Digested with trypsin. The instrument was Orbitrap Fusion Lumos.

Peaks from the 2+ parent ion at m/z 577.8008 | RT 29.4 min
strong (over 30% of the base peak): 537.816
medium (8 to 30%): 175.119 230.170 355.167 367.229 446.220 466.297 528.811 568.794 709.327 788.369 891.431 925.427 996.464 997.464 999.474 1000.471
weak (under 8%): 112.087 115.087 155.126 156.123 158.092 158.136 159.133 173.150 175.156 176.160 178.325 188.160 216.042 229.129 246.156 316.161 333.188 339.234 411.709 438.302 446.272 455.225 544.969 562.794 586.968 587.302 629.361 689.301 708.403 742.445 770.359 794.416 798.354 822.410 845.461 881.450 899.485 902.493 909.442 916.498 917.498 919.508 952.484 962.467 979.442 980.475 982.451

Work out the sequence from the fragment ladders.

Precursor m/z = 577.8008, charge = 2+, neutral mass = 1153.587 Da.

In the y series, reading runs from the C-terminus and begins at water plus a proton (19.018):
y1 175.119: +156.101 = R
y2 246.156: +71.037 = A
y3 333.188: +87.032 = S
y4 446.272: +113.084 = L/I
y5 689.301: +243.029 = Y(+79.97)
y6 788.369: +99.068 = V
Taking the last y ion from MH+ leaves 366.23 = H with the terminal +229.16

Starting from a proton (1.007), the b series reads from the N-terminus:
b1 367.229: +366.222 = H with the terminal +229.16
b2 466.297: +99.068 = V
b3 709.327: +243.030 = Y(+79.97)
b4 822.410: +113.083 = L/I
b5 909.442: +87.032 = S
b6 980.475: +71.033 = A
Going from the last b ion to the whole peptide (MH+ minus water): 156.11 = R

Peptide: (+229.16)-HVY(+79.97)LSAR | calculated mass: 1153.585 Da. The masses do not tell L from I, so that choice is not read from the ladders.

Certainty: almost certain
Explained peaks:
imm R-NH3	112.087
y1-NH3+	158.092
y1+	175.119
imm Y(ph)	216.042
y2-NH3+	229.129
intact tag	230.170
y2+	246.156
y3-NH3+	316.161
y3+	333.188
a1+	339.234
b1+	367.229
b4++	411.709
a2+	438.302
b5-H2O++	446.220
y4+	446.272
b5++	455.225
b2+	466.297
prec-H3PO4++	528.811
prec-H2O++	568.794
y5+	689.301
b3+	709.327
y6-H2O+	770.359
y6+	788.369
a4+	794.416
b4+	822.410
a5+	881.450
b5-H2O+	891.431
b5+	909.442
a6+	952.484
b6-H2O+	962.467
b6+	980.475